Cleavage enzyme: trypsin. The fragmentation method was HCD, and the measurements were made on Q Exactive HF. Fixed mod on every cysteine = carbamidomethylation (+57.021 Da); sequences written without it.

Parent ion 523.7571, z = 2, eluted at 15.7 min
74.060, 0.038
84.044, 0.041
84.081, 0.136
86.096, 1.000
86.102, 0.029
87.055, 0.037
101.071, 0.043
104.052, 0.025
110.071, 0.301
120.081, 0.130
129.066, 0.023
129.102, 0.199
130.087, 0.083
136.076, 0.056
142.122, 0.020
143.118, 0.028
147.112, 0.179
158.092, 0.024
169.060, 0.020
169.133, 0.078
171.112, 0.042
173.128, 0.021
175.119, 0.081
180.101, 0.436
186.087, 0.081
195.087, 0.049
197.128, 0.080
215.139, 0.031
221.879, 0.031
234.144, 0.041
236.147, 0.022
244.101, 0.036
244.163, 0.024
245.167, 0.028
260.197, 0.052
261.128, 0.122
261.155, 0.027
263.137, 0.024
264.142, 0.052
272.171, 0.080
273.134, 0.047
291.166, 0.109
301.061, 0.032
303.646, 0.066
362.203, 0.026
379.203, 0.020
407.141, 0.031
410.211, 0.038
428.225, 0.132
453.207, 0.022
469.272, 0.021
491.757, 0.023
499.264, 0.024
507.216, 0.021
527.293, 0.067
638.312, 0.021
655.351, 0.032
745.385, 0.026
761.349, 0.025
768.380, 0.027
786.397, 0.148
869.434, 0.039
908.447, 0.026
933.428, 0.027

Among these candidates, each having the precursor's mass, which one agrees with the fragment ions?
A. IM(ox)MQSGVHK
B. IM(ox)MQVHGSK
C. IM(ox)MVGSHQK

B

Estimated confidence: very strong
Fragment annotation: y1 +K (147.112), y2 +S (234.144), y3 +G (291.166), y4 +H (428.225), y5 +V (527.293), y6 +Q (655.351), y7 +M (786.397), y8 +M(ox) (933.428), b2 +IM(ox) (261.128), y1-H2O (129.102), y1-NH3 (130.087), y4-H2O (410.211), y7-H2O (768.380), y8-CH4SO (869.434), b2-CH4SO (197.128), precursor-CH4SO++ (491.757), internal HG (195.087), internal M(ox)MQ (407.141), Imm-Q-NH3 (84.044), Imm-K-NH3 (84.081), Imm-L/I (86.096), Imm-Q (101.071), Imm-M (104.052), Imm-H (110.071)